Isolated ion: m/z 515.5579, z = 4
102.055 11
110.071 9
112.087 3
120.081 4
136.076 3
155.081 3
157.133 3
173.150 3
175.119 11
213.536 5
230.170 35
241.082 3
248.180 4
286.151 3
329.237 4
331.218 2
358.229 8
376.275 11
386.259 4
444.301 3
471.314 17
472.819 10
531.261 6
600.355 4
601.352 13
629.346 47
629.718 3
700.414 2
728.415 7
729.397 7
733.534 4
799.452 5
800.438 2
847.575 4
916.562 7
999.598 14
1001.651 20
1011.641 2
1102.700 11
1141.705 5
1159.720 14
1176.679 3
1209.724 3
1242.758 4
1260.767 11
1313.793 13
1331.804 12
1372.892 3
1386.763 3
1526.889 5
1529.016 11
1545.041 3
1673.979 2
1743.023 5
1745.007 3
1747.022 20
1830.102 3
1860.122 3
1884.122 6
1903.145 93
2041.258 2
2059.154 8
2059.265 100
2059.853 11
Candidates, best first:
#1 [TMT6plex]-VGNEVATGTGPNK[TMT6plex]K[TMT6plex], 0.99
Formula: C81[13C]12H158N21[15N]3O27
Calculated mass: 2058.2042 Da
Precursor mass error: -0.8 ppm
Explained intensity: 37%
Bond coverage: 12 of 13
Protein's organism: Homo sapiens
Measured neutral mass: 2058.202 Da
Ions assigned:
b(4): 629.346
intact tag: 230.170
y(5): 1001.651
y(7): 1159.720
y(9)-H2O: 1313.793
a(4): 601.352
y(9): 1331.804
y(1): 376.275
E immonium: 102.055
y(8): 1260.767
y(6): 1102.700
y(4)^2: 472.819
b(5): 728.415
y(7)-H2O: 1141.705
b(6): 799.452
y(2): 733.534
y(8)-H2O: 1242.758
b(1): 329.237
b(2): 386.259
y(3): 847.575
a(5): 700.414

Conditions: The sample is from Homo sapiens. Sample details: material: esophageal biopsy; multiplexed: Barrett's esophagus, paired adjacent normal and non-Barrett's control biopsies. The protein sample was treated with trypsin for digestion. Note that the instrument was Q Exactive HF-X. Note that fragments of known charge are reported as if singly charged.